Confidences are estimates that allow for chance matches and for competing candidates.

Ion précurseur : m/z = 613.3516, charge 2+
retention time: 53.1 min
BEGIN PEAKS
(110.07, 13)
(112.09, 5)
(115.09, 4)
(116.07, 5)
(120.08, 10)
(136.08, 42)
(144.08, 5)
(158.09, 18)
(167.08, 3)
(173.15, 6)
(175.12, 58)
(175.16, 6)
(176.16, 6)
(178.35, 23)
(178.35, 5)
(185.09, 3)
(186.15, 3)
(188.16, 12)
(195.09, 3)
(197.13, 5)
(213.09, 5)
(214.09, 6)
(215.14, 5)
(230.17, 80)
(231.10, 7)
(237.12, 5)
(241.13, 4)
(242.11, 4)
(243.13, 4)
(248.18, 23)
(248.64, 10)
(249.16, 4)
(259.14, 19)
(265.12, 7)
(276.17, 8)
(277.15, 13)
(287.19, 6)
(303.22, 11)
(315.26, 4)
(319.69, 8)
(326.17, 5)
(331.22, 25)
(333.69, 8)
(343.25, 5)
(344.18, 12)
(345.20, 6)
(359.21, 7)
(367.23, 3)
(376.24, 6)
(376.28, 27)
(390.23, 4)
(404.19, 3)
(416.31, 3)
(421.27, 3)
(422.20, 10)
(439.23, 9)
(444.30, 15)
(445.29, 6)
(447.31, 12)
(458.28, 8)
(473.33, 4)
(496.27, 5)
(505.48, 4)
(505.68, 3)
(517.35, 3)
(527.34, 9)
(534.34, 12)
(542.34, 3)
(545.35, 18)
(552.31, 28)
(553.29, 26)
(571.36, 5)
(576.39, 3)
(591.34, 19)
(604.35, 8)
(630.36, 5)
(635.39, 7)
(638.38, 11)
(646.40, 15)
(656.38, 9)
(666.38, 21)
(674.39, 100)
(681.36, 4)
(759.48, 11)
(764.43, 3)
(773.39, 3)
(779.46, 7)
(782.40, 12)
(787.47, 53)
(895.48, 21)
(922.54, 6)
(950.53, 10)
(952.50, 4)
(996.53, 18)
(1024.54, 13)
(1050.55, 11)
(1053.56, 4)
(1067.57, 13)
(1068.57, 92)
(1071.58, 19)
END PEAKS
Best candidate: [+229.1629]-TLTELYTR, high, 99%
PTMs: a TMT 6/10/11-plex tag on the N-terminus
Formula: C52[13C]4H93N12[15N]O17
Calculated monoisotopic mass: 1224.6917 Da
Mass error: -2.5 ppm
Matched intensity: 49%
Cleavages seen: 7 of 7
Source protein: Phospholipid-transporting ATPase ABCA3 (ABCA3, Q99758)
Position in protein: 1344-1351
Protein's organism: Homo sapiens
Measured neutral mass: 1224.689 Da
Order not fixed by the main ion series: none
Assigned peaks:
* 175.12 = y1 +R
* 276.17 = y2 +T
* 439.23 = y3 +Y
* 552.31 = y4 +L
* 681.36 = y5 +E
* 782.40 = y6 +T
* 895.48 = y7 +L
* 331.22 = b1 +[+229.1629]-T
* 444.30 = b2 +L
* 545.35 = b3 +T
* 674.39 = b4 +E
* 787.47 = b5 +L
* 950.53 = b6 +Y
* 158.09 = y1-NH3
* 259.14 = y2-NH3
* 422.20 = y3-NH3
* 527.34 = b3-H2O
* 656.38 = b4-H2O
* 303.22 = a1
* 416.31 = a2
* 517.35 = a3
* 646.40 = a4
* 759.48 = a5
* 922.54 = a6
* 604.35 = parent-H2O^2
* 326.17 = int. LTE-H2O
* 344.18 = int. LTE
* 112.09 = R-NH3 immonium
* 136.08 = Y immonium
* 230.17 = tag ion

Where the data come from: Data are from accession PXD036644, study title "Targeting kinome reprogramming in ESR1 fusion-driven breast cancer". Organisms in this study: Homo sapiens and Mus musculus. Conditions of this sample: material: patient-derived xenograft tumor; clinical group: ER-positive breast cancer; fraction: 04. Proteins were cut into peptides with trypsin. Fragmentation was carried out by HCD, with LTQ Orbitrap as the instrument.